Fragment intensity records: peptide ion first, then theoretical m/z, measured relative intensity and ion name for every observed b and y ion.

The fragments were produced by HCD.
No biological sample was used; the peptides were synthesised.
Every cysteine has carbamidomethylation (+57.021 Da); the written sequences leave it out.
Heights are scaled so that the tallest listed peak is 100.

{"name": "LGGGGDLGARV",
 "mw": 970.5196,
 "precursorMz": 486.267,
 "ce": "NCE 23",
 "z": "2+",
 "mz": [118.0863, 171.1128, 228.1343, 258.1686, 274.1874, 285.1557, 342.1772, 344.1928, 345.2245, 372.7036, 401.2143, 402.2459, 427.7276, 429.7250, 457.2041, 515.3300, 570.2882, 627.3097, 630.3569, 687.3784, 698.3468, 744.3999, 801.4213, 854.4479, 858.4428],
 "intensity": [1, 39, 12, 1, 5, 7, 3, 1, 5, 2, 19, 48, 11, 19, 13, 26, 7, 1, 12, 16, 1, 17, 66, 1, 100],
 "annotation": ["y1", "b2", "b3", "y5²⁺", "y2", "b4", "b5", "y7²⁺", "y3", "y8²⁺", "y9²⁺", "y4", "b10²⁺", "y10²⁺", "b6", "y5", "b7", "b8", "y6", "y7", "b9", "y8", "y9", "b10", "y10"]}

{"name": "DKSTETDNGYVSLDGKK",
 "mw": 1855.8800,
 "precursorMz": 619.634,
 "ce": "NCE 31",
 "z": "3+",
 "mz": [147.1128, 244.1292, 275.2078, 324.1898, 331.1612, 332.2292, 373.7240, 389.1667, 432.2089, 446.1881, 447.2562, 455.2556, 474.6989, 483.7664, 540.7878, 556.2305, 560.3402, 561.2515, 598.3013, 647.3723, 648.8251, 662.2991, 713.3464, 746.4407, 763.8703, 777.3261, 807.3863, 891.3690, 909.5040, 948.3905, 966.5255, 1080.5684, 1111.4539, 1195.5953, 1210.5222, 1296.6431],
 "intensity": [9, 16, 3, 7, 4, 17, 17, 2, 3, 2, 19, 4, 15, 6, 6, 3, 16, 7, 3, 100, 9, 3, 4, 70, 7, 12, 31, 2, 11, 33, 10, 4, 15, 3, 2, 2],
 "annotation": ["y1", "b2", "y2", "y6²⁺", "b3", "y3", "y7²⁺", "b7²⁺", "b4", "b8²⁺", "y4", "y8²⁺", "b9²⁺", "y9²⁺", "y10²⁺", "b10²⁺", "y5", "b5", "y11²⁺", "y6", "y12²⁺", "b6", "y13²⁺", "y7", "y14²⁺", "b7", "y15²⁺", "b8", "y8", "b9", "y9", "y10", "b10", "y11", "b11", "y12"]}

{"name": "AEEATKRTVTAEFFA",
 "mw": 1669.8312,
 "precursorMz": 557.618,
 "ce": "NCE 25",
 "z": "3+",
 "mz": [201.0870, 237.1234, 330.1296, 401.1667, 493.7669, 579.8093, 644.3306, 717.8648, 791.3990],
 "intensity": [8, 16, 3, 3, 4, 2, 37, 100, 25],
 "annotation": ["b2", "y2", "b3", "b4", "b9²⁺", "b11²⁺", "b12²⁺", "b13²⁺", "b14²⁺"]}

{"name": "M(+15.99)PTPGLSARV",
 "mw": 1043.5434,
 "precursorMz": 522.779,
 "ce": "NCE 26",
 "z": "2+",
 "mz": [118.0863, 245.0954, 274.1874, 345.2245, 346.1431, 350.2110, 400.7349, 432.2565, 443.1959, 449.2613, 464.2395, 500.2173, 545.3406, 602.3621, 613.3014, 699.4148, 800.4625, 897.5153],
 "intensity": [1, 57, 1, 4, 26, 19, 27, 28, 1, 6, 4, 1, 4, 11, 1, 100, 16, 10],
 "annotation": ["y1", "b2", "y2", "y3", "b3", "y7²⁺", "y8²⁺", "y4", "b4", "y9²⁺", "b9²⁺", "b5", "y5", "y6", "b6", "y7", "y8", "y9"]}

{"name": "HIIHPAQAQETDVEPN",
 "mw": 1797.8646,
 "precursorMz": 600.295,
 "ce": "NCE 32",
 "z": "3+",
 "mz": [133.0608, 230.1135, 251.1503, 359.1561, 364.2343, 399.2245, 434.7430, 498.7723, 501.2932, 563.2936, 613.8174, 669.3831, 671.3309, 720.8651, 785.3864, 797.4417, 868.4788, 996.5374, 1125.5800, 1226.6277, 1341.6545],
 "intensity": [7, 100, 9, 1, 4, 4, 5, 15, 13, 19, 7, 4, 78, 11, 8, 8, 8, 6, 5, 1, 5],
 "annotation": ["y1", "y2", "b2", "y3", "b3", "b7²⁺", "b8²⁺", "b9²⁺", "b4", "b10²⁺", "b11²⁺", "b6", "b12²⁺", "b13²⁺", "b14²⁺", "b7", "b8", "b9", "b10", "b11", "b12"]}

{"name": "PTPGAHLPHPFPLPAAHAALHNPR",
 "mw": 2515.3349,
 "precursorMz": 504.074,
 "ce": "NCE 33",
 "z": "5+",
 "mz": [175.1190, 199.1077, 262.1404, 272.1717, 281.1426, 305.8351, 337.6847, 354.2010, 384.8698, 385.5441, 386.2110, 386.2146, 389.7196, 423.2388, 454.7405, 455.5897, 458.2490, 487.2664, 493.7676, 503.2669, 504.6125, 523.2736, 529.2861, 536.9634, 576.8011, 577.8125, 580.3107, 634.3546, 636.3576, 674.3621, 681.8695, 682.8809, 698.3817, 707.3947, 741.0679, 756.4152, 778.4318, 804.9415, 915.4908, 986.5279, 1154.6178],
 "intensity": [10, 27, 5, 14, 5, 3, 1, 2, 12, 23, 15, 15, 5, 2, 19, 5, 21, 4, 12, 4, 17, 17, 13, 2, 18, 100, 12, 8, 13, 4, 5, 34, 4, 27, 3, 7, 20, 5, 6, 3, 5],
 "annotation": ["y1", "b2", "y4²⁺", "y2", "b6²⁺", "y8³⁺", "b7²⁺", "y6²⁺", "b11³⁺", "y11³⁺", "b8²⁺", "y3", "y7²⁺", "y12³⁺", "b9²⁺", "y13³⁺", "y8²⁺", "b14³⁺", "y9²⁺", "b10²⁺", "y14³⁺", "y4", "y10²⁺", "y15³⁺", "b11²⁺", "y11²⁺", "b17³⁺", "y12²⁺", "y5", "b7", "b13²⁺", "y13²⁺", "y19³⁺", "y6", "y21³⁺", "y14²⁺", "y7", "y15²⁺", "y8", "y9", "y11"]}

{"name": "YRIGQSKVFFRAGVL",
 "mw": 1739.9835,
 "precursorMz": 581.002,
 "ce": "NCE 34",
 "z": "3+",
 "mz": [132.1019, 320.1717, 417.2350, 433.2558, 466.7693, 490.2773, 515.3300, 540.3035, 618.3358, 662.3984, 691.8882, 705.3679, 755.9175, 805.4517, 809.4669, 833.4628, 908.5353],
 "intensity": [54, 11, 7, 3, 45, 15, 4, 4, 34, 41, 8, 40, 10, 19, 100, 29, 63],
 "annotation": ["y1", "b2", "b7²⁺", "b3", "b8²⁺", "b4", "y5", "b9²⁺", "b5", "y6", "b11²⁺", "b6", "b13²⁺", "b14²⁺", "y7", "b7", "y8"]}

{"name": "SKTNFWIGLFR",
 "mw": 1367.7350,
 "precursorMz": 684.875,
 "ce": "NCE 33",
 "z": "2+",
 "mz": [159.0946, 175.1190, 216.1343, 317.1819, 322.1874, 431.2249, 435.2714, 492.2929, 577.3113, 578.2933, 605.3770, 641.3588, 764.3726, 791.4563, 877.4567, 934.4781, 938.5247, 1047.5621, 1052.5676, 1153.6152],
 "intensity": [3, 17, 57, 14, 9, 4, 4, 47, 1, 7, 40, 12, 4, 71, 3, 1, 43, 1, 54, 100],
 "annotation": ["imm. W", "y1", "b2", "b3", "y2", "b4", "y3", "y4", "y9²⁺", "b5", "y5", "y10²⁺", "b6", "y6", "b7", "b8", "y7", "b9", "y8", "y9"]}

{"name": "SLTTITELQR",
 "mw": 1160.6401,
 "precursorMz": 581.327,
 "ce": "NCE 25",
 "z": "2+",
 "mz": [175.1190, 201.1234, 302.1711, 303.1775, 380.2216, 403.2187, 416.2616, 430.7455, 481.2693, 516.3028, 537.8113, 545.3042, 617.3505, 646.3519, 746.3931, 759.4359, 860.4836, 961.5313],
 "intensity": [5, 38, 15, 7, 4, 6, 12, 2, 14, 4, 1, 17, 2, 100, 1, 39, 39, 47],
 "annotation": ["y1", "b2", "b3", "y2", "y6²⁺", "b4", "y3", "y7²⁺", "y8²⁺", "b5", "y9²⁺", "y4", "b6", "y5", "b7", "y6", "y7", "y8"]}

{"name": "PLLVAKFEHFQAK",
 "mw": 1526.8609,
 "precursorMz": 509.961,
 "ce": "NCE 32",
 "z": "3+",
 "mz": [147.1128, 211.1441, 218.1499, 247.1421, 315.6715, 324.2282, 346.2085, 423.2966, 453.7271, 493.2769, 517.7745, 553.2931, 602.8273, 630.3358, 659.3693, 691.3850, 715.9114, 759.3784, 906.4468, 1034.5417, 1105.5789],
 "intensity": [26, 60, 12, 2, 6, 20, 6, 6, 9, 15, 17, 44, 46, 14, 100, 4, 42, 14, 27, 5, 12],
 "annotation": ["y1", "b2", "y2", "y4²⁺", "y5²⁺", "b3", "y3", "b4", "y7²⁺", "y4", "y8²⁺", "y9²⁺", "y10²⁺", "y5", "y11²⁺", "b12²⁺", "y12²⁺", "y6", "y7", "y8", "y9"]}